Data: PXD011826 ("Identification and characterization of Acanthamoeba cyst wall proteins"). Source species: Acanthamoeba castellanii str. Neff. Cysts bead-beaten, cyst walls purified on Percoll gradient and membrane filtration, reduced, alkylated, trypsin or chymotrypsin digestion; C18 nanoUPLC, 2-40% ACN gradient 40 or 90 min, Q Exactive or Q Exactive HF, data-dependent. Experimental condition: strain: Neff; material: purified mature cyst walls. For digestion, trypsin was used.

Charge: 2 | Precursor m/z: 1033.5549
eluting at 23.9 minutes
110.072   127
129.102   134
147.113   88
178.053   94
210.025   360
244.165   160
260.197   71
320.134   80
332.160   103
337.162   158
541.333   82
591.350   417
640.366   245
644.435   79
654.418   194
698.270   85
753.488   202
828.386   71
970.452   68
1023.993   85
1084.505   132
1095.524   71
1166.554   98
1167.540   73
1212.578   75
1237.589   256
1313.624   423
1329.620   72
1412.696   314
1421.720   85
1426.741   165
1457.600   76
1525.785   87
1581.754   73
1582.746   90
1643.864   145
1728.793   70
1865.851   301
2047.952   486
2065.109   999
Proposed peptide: KLVEAIVTQEDAEPVEAPK
Confidence: fairly confident
Alternatives: none found
Modified residues: none | Calculated mass: 2065.0943 Da | Bond coverage: 7 of 18 | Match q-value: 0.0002 | From protein: SAP domain-containing protein (ACA1_184730, L8H562) | Residues: 167-185 | Protein's organism: Acanthamoeba castellanii | Precursor neutral mass: 2065.095 Da | Residues the ladder does not order: K1-A5, Q9-E13, P14-A17
Fragment ions: 147.113 is y1, 244.165 is y2, 640.366 is y6, 1212.578 is y11, 1313.624 is y12, 1412.696 is y13, 1525.785 is y14, 541.333 is b5, 654.418 is b6, 753.488 is b7, 1426.741 is b13, 129.102 is y1-18
Likely also present: QAHFC[+57.0215]ALAANC[+57.0215]TEPAYIK, 2+, precursor 1032.99. Ions: 260.197 is y2, 337.162 is b3, 591.350 is y5, 828.386 is b7, 970.452 is b9, 1084.505 is b10, 1166.554 is y10, 1237.589 is y11